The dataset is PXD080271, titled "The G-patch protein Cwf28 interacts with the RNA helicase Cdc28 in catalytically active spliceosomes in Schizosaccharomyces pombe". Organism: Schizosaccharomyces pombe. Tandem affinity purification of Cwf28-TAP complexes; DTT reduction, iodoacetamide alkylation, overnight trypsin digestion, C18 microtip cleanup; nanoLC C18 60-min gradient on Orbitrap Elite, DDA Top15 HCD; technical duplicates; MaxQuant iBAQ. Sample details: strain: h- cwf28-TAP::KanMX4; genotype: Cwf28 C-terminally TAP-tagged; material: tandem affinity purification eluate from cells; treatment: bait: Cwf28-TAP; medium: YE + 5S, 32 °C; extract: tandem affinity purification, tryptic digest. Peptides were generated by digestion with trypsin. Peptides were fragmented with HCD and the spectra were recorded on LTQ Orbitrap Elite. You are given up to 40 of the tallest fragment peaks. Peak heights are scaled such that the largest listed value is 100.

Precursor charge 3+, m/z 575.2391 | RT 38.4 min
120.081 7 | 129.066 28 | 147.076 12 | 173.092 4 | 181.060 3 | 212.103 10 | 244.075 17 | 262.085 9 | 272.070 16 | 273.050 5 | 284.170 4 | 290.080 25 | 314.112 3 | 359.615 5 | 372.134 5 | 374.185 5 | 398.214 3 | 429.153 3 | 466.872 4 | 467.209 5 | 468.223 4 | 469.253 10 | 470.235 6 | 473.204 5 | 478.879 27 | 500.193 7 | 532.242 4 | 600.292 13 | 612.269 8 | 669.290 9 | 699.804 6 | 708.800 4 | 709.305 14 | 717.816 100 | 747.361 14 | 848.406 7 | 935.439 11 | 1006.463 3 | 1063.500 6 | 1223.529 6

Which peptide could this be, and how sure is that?
EC[Carbamidomethyl]PNC[Carbamidomethyl]GASTFMANHK [99%]

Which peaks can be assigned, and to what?
284.170	y2+
398.214	y3+
469.253	y4+
600.292	y5+
747.361	y6+
374.185	y6++
848.406	y7+
935.439	y8+
468.223	y8++
1063.500	y10+
1223.529	y11+
612.269	y11++
669.290	y12++
717.816	y13++
478.879	y13+++
290.080	b2+
709.305	y13-NH3++
272.070	b2-H2O+
262.085	a2+
129.066	internal-GA
212.103	internal-PN
372.134	internal-C[Carbamidomethyl]PN
429.153	internal-PNC[Carbamidomethyl]G
500.193	internal-PNC[Carbamidomethyl]GA
120.081	imm F